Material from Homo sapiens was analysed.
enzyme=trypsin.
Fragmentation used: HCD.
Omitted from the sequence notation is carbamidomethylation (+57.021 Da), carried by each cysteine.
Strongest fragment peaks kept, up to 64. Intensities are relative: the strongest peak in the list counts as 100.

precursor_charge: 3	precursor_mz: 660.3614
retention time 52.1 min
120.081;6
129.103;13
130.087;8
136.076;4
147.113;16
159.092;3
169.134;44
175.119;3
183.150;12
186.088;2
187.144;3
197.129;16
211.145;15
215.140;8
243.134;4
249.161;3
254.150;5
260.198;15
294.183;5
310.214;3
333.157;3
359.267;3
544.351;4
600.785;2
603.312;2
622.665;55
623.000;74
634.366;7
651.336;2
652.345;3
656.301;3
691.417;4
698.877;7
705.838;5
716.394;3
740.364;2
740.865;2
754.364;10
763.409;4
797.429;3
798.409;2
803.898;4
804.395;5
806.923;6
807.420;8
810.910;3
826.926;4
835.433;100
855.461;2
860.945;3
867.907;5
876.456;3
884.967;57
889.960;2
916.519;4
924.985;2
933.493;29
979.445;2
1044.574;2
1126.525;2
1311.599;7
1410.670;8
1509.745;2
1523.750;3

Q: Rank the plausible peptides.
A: IPVGSEEGYRSLFGQVLK
Est. probability: 99%

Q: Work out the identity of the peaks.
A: 120.081: immonium F; 129.103: y1-H2O; 130.087: y1-NH3; 136.076: immonium Y; 147.113: y1; 169.134: internal PV-CO; 183.150: a2; 186.088: internal GQ; 197.129: internal PV; 211.145: b2; 254.150: internal PVG; 260.198: y2; 310.214: b3; 333.157: internal FGQ; 359.267: y3; 544.351: y5; 622.665: y17^3; 623.000: y17^3+i; 634.366: y11^2; 691.417: y6; 763.409: y13^2; 798.409: y14-NH3^2; 806.923: y14^2; 807.420: y14^2+i; 810.910: b15^2; 826.926: y15-NH3^2; 835.433: y15^2; 876.456: y16-NH3^2; 884.967: y16^2; 924.985: y17-NH3^2; 933.493: y17^2